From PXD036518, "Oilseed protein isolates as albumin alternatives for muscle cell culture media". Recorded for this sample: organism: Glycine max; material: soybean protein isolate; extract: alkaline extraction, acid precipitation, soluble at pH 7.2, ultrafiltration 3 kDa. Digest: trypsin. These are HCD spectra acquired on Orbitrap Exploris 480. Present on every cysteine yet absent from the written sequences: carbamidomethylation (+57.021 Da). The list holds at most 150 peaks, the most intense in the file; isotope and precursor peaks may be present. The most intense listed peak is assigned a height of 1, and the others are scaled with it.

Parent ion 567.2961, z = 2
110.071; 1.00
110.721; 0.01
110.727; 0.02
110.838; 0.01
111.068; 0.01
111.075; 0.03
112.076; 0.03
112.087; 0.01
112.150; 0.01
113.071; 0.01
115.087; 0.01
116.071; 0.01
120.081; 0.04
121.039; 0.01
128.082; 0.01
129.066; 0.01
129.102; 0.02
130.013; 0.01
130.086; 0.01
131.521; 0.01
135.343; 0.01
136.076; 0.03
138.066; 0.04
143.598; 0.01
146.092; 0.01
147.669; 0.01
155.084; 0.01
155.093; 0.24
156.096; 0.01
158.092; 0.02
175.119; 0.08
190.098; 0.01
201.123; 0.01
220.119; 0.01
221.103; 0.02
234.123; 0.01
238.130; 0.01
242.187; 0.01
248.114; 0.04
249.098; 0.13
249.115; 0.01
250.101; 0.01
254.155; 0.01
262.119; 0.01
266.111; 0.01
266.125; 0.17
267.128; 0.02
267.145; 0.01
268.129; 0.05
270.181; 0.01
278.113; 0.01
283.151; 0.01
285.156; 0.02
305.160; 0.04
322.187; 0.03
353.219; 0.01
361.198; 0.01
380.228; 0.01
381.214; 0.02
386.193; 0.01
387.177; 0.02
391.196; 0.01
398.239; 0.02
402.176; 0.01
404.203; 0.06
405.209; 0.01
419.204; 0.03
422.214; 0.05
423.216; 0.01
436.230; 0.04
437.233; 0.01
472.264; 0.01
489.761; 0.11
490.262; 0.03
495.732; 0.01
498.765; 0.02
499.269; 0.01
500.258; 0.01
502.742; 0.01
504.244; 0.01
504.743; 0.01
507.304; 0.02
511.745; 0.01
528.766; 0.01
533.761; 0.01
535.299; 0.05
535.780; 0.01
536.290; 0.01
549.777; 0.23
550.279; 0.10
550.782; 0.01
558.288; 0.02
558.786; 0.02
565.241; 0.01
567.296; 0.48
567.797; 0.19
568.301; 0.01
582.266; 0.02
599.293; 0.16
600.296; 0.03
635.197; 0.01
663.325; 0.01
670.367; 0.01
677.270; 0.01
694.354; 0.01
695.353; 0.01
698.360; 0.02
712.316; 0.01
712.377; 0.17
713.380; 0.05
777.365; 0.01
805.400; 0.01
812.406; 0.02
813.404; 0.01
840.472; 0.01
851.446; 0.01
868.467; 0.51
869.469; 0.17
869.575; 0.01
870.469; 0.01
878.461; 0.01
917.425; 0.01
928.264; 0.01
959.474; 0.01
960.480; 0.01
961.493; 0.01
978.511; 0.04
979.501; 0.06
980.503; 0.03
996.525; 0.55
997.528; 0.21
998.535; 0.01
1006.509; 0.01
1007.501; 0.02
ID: HQK(fo)IYNFR
Probability: 90%
Could also be: nothing close
Modifications: formylation on K3
Chemical formula: C52H76N16O13
Explained intensity: 77%
Cleavages seen: 7 of 7
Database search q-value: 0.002
Species: Glycine max
Precursor neutral mass: 1132.578 Da
Stretches of unproven order: none
Matched peaks: 175.119 y1+, 322.187 y2+, 436.230 y3+, 599.293 y4+, 712.377 y5+, 868.467 y6+, 996.525 y7+, 498.765 y7++, 266.125 b2+, 422.214 b3+, 535.299 b4+, 698.360 b5+, 812.406 b6+, 959.474 b7+, 158.092 y1-NH3+, 305.160 y2-NH3+, 419.204 y3-NH3+, 582.266 y4-NH3+, 695.353 y5-NH3+, 851.446 y6-NH3+, 979.501 y7-NH3+, 248.114 b2-H2O+, 249.098 b2-NH3+, 404.203 b3-H2O+, 238.130 a2+, 507.304 a4+, 670.367 a5+, 558.288 parent-H2O++, 558.786 parent-NH3++, 567.296 parent++, 234.123 internal-NF-CO, 242.187 internal-K(fo)I-CO, 262.119 internal-NF, 270.181 internal-K(fo)I, 278.113 internal-YN, 285.156 internal-QK(fo), 391.196 internal-IYN, 398.239 internal-QK(fo)I, 110.071 H immonium, 112.087 R-NH3 immonium, 120.081 F immonium, 136.076 Y immonium, 249.115 b2-H2O+ isotope, 250.101 b2-NH3+ isotope, 267.128 b2+ isotope, 405.209 b3-H2O+ isotope, 423.216 b3+ isotope, 437.233 y3+ isotope, 499.269 y7++ isotope, 567.797 parent++ isotope, 568.301 parent++ 2nd isotope, 600.296 y4+ isotope, 713.380 y5+ isotope, 813.404 b6+ isotope, 869.469 y6+ isotope, 870.469 y6+ 2nd isotope, 960.480 b7+ isotope, 980.503 y7-NH3+ isotope, 997.528 y7+ isotope, 998.535 y7+ 2nd isotope